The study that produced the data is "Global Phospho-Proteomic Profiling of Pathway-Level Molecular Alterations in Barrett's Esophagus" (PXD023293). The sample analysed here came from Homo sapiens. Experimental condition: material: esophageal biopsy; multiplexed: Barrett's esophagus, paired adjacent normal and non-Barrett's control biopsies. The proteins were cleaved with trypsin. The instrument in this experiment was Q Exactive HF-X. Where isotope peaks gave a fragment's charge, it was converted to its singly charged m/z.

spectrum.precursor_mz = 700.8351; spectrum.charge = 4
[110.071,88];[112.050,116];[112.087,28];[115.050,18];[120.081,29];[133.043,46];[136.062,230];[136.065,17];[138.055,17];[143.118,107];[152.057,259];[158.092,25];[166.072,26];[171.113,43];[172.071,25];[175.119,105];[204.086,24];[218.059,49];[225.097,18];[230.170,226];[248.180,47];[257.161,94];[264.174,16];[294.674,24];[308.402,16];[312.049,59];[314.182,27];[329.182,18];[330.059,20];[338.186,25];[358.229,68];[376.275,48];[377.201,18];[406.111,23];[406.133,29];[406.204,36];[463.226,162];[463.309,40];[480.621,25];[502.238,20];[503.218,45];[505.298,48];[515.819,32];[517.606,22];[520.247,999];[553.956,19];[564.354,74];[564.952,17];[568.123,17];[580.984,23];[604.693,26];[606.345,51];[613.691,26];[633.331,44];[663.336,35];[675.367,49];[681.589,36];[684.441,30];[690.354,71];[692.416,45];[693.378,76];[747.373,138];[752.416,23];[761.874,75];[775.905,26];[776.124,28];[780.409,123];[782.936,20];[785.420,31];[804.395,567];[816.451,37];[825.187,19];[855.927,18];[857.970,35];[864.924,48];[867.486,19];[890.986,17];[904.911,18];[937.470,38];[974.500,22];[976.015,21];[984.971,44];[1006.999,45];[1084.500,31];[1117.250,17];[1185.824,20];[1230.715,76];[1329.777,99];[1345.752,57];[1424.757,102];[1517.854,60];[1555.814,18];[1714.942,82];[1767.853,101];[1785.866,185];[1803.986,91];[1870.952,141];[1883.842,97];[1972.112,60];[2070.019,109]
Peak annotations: 112.09: R-NH3 immonium, 115.05: internal-GG, 120.08: F immonium, 133.04: C(cam) immonium, 143.12: internal-GI-CO, 158.09: y1-NH3, 171.11: internal-GI, 172.07: internal-GGG, 175.12: y1, 218.06: internal-C(cam)G, 230.17: cleaved tag, 358.23: b1, 406.20: y4, 463.23: y5, 502.24: y6-H2O, 503.22: y6-NH3, 505.30: b2, 520.25: y6, 606.35: b3, 633.33: y7, 675.37: b4-H2O, 690.35: y8, 693.38: b4, 747.37: y9, 752.42: a5, 761.87: b9++, 780.41: b5, 804.40: y10, 864.92: b12-H3PO4++, 904.91: b12-H2O++, 974.50: y12, 1007.00: b16-H3PO4++, 1084.50: b17++, 1424.76: b9-H3PO4, 1785.87: b13-H3PO4, 1883.84: b13, 2070.02: b17-H3PO4
Peptide call: (tmt)-QFTSSS(ph)SMK(tmt)GSC(cam)GIGGGIGGGSSR
Assignment confidence: weak, 50%
Competing matches: (tmt)-QFTSSSS(ph)MK(tmt)GSC(cam)GIGGGIGGGSSR [weak, 45%]
Precursor neutral mass: 2799.311 Da